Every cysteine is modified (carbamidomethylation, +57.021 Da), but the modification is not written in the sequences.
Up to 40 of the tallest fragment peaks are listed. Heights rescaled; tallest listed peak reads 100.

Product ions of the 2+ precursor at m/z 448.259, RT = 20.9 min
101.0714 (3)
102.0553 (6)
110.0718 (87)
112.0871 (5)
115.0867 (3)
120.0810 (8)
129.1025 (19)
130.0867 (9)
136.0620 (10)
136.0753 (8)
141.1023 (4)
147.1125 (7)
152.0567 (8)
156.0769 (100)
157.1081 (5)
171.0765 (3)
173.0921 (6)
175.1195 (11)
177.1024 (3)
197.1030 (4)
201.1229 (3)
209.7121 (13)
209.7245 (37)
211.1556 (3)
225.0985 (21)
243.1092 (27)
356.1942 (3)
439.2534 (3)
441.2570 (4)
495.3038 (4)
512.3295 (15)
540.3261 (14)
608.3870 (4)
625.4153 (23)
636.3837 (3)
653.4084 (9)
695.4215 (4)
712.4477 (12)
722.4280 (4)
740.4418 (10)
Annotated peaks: 156.0769 [y(1)], 243.1092 [y(2)], 356.1942 [y(3)], 441.2570 [b(5)], 540.3261 [b(6)], 653.4084 [b(7)], 740.4418 [b(8)], 225.0985 [y(2)-H2O], 636.3837 [b(7)-NH3], 722.4280 [b(8)-H2O], 512.3295 [a(6)], 625.4153 [a(7)], 712.4477 [a(8)], 439.2534 [p-H2O^2], 201.1229 [internal LS], 110.0718 [imm(H)], 112.0871 [imm(R-NH3)]
Candidate sequences:
1. RVGAGVLSH (prob. 98%)
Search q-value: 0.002 | Observed mass: 894.503 Da | Residues whose order the peaks leave open: R1-G5

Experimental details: Taxonomy: Macrostomum lignano. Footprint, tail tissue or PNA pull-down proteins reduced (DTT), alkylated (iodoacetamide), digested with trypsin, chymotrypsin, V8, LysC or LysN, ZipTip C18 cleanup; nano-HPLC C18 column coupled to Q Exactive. Sample conditions: strain: DV1. Proteins were digested with trypsin. Setup: Q Exactive, HCD.